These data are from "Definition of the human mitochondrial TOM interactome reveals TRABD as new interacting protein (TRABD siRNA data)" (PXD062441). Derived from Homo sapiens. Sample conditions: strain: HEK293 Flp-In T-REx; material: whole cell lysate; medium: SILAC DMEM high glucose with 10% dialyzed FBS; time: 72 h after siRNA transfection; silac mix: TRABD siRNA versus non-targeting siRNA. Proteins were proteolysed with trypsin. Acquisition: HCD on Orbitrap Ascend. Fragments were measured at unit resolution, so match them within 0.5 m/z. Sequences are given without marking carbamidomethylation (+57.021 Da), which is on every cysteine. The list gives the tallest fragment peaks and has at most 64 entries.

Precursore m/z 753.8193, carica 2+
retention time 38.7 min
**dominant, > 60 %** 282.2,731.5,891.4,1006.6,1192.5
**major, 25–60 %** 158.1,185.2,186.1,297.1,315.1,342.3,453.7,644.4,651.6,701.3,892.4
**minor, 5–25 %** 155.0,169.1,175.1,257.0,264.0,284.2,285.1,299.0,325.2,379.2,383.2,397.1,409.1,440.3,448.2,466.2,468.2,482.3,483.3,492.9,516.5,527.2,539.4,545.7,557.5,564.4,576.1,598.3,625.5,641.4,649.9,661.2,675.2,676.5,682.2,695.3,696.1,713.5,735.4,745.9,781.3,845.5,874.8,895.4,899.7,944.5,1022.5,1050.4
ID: EGQWDCSSCLVR(+10.01) (99%)
Modified residues: a heavy SILAC label on R12; Elemental formula: C54[13C]6H93N15[15N]4O22S2; Mass error: -1.7 ppm; Matched intensity: 34%; Backbone bonds with an ion: 8 of 11; Protein: E3 SUMO-protein ligase RanBP2 (RANBP2, P49792); Location: 1544-1555; Organism: Homo sapiens
What each peak is: 169.1 b2-H2O, 185.2 y1, 284.2 y2, 297.1 b3-H2O, 315.1 b3, 483.3 b4-H2O, 539.4 y4-H2O, 557.5 y4, 598.3 b5-H2O, 644.4 y5, 731.5 y6, 891.4 y7, 892.4 y7 13C, 1006.6 y8, 1192.5 y9